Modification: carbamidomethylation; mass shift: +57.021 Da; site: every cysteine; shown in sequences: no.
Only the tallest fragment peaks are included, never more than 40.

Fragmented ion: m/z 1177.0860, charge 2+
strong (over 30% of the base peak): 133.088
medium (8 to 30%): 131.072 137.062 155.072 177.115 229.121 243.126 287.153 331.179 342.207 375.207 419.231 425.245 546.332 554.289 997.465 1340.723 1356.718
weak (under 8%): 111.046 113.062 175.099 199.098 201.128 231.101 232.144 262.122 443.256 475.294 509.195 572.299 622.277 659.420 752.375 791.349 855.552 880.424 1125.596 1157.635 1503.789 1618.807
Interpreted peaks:
232.144,y2 +GR
880.424,y8
262.122,b2 +NF
375.207,b3 +L
Proposed sequence: NFLWGGATAANQLEGAYLEDGR (weak, 60%)

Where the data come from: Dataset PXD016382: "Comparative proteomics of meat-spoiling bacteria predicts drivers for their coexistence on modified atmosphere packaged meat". Conditions of this sample: material: bacterial cells; medium: meat simulation medium; time: exponential growth phase. Proteins were cut into peptides with trypsin. Fragmentation by HCD; spectra measured on Q Exactive HF-X.